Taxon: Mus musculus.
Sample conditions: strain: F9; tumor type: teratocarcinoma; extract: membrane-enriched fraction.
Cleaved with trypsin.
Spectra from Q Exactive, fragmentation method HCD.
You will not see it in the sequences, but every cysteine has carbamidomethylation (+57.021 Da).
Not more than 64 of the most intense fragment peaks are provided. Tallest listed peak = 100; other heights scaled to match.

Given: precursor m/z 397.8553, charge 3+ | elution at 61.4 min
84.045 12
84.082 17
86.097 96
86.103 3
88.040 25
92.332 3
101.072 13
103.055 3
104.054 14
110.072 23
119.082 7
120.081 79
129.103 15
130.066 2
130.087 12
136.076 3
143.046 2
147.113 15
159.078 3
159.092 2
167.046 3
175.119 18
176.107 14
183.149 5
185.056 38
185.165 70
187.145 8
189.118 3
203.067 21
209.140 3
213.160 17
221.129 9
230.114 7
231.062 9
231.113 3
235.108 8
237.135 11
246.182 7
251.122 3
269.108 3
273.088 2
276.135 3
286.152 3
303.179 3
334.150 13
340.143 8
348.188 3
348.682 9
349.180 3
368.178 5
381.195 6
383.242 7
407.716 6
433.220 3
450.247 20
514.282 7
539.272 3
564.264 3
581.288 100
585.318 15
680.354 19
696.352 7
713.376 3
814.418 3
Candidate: DDFTQAMHVK
Confidence in the match: 0.99
Not ruled out: nothing close
PTMs: none; Molecular formula: C51H78N14O17S; Calculated monoisotopic mass: 1190.5390 Da; Mass error: +4.2 ppm; Matched intensity: 38%; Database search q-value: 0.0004; Protein: Leucine-rich PPR motif-containing protein, mitochondrial (Lrpprc, Q6PB66); Location: 1080-1089
Identified fragments: 84.045 is immonium Q-NH3, 84.082 is immonium K-NH3, 88.040 is a1+, 101.072 is immonium Q, 104.054 is immonium M, 110.072 is immonium H, 120.081 is immonium F, 129.103 is y1-H2O+, 130.087 is y1-NH3+, 147.113 is y1+, 203.067 is a2+, 231.062 is b2+, 246.182 is y2+, 340.143 is int. AMH, 348.682 is y6-NH3++, 368.178 is int. MHV, 383.242 is y3+, 407.716 is y7++, 514.282 is y4+, 585.318 is y5+, 696.352 is y6-NH3+, 713.376 is y6+, 814.418 is y7+